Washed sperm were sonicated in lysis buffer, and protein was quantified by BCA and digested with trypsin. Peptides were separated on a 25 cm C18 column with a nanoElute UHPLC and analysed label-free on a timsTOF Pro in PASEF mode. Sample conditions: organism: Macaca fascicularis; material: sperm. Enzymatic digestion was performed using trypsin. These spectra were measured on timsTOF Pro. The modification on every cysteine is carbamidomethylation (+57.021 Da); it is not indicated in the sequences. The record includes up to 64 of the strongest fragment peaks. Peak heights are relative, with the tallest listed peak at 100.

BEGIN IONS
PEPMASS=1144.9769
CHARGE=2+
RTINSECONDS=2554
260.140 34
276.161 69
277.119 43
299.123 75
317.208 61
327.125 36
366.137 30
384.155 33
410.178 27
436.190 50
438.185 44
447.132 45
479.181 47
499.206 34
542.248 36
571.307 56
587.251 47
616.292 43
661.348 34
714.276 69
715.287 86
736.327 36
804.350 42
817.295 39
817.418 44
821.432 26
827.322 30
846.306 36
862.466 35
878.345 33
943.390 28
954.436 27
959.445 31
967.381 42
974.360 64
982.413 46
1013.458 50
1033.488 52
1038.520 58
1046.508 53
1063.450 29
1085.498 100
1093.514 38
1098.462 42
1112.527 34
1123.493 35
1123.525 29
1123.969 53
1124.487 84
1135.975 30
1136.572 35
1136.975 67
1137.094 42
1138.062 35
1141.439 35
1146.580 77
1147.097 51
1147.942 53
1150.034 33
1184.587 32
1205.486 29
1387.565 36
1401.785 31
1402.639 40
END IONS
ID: YYTSASGDEMVSLK[+43.0058]DYCTR
Confidence: 35%
Runners-up: another sequence or form [65%]
Precursor neutral mass: 2287.939 Da
Annotation:
276.161 y2
436.190 y3
714.276 y5
1085.498 y8
1063.450 y18^2+
327.125 b2
974.360 b9
827.322 b8-H2O
1135.975 p-H2O^2+